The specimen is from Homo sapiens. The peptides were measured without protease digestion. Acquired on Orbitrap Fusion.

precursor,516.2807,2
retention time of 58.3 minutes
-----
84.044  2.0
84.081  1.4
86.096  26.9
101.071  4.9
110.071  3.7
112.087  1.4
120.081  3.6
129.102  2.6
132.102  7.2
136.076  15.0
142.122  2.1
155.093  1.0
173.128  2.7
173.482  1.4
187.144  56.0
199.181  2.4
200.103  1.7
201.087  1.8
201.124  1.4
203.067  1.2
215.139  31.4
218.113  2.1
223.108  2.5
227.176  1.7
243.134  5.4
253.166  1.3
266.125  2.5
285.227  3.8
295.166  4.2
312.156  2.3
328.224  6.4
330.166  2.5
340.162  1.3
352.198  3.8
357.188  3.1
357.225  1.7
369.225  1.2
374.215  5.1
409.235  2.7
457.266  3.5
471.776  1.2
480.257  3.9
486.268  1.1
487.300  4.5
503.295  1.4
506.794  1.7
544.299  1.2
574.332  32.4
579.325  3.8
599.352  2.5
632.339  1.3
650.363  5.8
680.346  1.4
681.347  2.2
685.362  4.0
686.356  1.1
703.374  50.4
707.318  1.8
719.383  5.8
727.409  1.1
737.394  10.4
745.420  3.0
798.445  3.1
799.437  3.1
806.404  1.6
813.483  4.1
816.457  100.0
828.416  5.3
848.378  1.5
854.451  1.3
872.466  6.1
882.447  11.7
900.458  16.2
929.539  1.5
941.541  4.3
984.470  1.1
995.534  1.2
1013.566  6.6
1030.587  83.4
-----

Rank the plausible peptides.
TLHQVASYL 99%

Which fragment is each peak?
84.044: imm Q-17; 86.096: imm L/I; 101.071: imm Q; 110.071: imm H; 132.102: y1; 136.076: imm Y; 187.144: a2; 215.139: b2; 295.166: y2; 352.198: b3; 480.257: b4; 579.325: b5; 650.363: b6; 719.383: b7-18; 737.394: b7; 872.466: a8; 882.447: b8-18; 900.458: b8
Probable co-eluting peptide: TLLESIRQA, charge 2, m/z 515.80; its peaks: 218.113: y2; 328.224: b3; 374.215: y3; 457.266: b4; 487.300: y4; 544.299: b5; 574.332: y5; 703.374: y6; 813.483: b7; 816.457: y7; 929.539: y8; 941.541: b8